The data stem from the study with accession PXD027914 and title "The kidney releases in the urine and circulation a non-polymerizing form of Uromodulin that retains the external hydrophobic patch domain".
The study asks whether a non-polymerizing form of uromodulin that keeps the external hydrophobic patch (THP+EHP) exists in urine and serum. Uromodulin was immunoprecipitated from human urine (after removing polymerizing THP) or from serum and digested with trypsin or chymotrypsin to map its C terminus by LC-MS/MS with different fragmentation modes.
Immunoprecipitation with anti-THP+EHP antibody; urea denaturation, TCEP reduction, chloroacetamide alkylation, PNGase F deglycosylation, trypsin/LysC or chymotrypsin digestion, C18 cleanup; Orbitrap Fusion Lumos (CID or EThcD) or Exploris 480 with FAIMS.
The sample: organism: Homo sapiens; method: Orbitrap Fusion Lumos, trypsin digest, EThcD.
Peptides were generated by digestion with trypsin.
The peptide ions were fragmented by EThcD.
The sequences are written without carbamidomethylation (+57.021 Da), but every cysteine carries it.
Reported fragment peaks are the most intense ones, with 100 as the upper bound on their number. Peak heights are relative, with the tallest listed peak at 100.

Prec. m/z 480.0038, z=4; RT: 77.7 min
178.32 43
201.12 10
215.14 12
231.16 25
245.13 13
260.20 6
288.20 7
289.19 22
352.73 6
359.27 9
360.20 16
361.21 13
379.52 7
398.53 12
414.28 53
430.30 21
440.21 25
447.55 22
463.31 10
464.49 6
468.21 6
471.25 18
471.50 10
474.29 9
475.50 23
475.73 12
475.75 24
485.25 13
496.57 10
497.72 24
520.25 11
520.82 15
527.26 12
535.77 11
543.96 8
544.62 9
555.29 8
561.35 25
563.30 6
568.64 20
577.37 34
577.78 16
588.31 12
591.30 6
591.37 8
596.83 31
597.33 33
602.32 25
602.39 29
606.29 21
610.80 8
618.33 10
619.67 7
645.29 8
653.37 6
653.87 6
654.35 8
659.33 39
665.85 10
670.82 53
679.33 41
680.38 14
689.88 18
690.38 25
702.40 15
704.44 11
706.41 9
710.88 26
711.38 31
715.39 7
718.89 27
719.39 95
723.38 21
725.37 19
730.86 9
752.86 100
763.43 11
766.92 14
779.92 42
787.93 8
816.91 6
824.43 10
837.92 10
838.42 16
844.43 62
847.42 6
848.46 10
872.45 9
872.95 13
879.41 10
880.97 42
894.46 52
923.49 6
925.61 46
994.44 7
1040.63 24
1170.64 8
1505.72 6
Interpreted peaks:
- 215.14: int LT
- 231.16: c2
- 245.13: int ML
- 260.20: y2
- 289.19: y5^2+
- 359.27: y3
- 360.20: c3
- 414.28: z4
- 430.30: y4
- 447.55: b12^3+
- 475.50: prec-H2O^4+
- 475.75: prec-H2O^4+ M+1
- 485.25: c8^2+
- 496.57: b13^3+
- 520.25: b14^3+
- 527.26: b9^2+
- 535.77: c9^2+
- 561.35: z5
- 577.37: y5
- 577.78: b10^2+
- 588.31: c5
- 606.29: b11^2+
- 665.85: z12^2+
- 670.82: b12^2+
- 679.33: c12^2+
- 706.41: y6
- 715.39: z13^2+
- 725.37: c6
- 752.86: c13^2+
- 763.43: y7
- 837.92: c15^2+
- 838.42: c15^2+ M+1
- 844.43: z15^2+
- 848.46: z8
- 894.46: c16^2+
Top candidate: RGEEVHMLTTGEFAVLK - firm
Modifications: none | Calculated mass: 1915.9826 Da | Mass error: +1.8 ppm | Share of listed intensity explained: 44% | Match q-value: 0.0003 | Order not shown by the fragments: R1-G2, M7-L8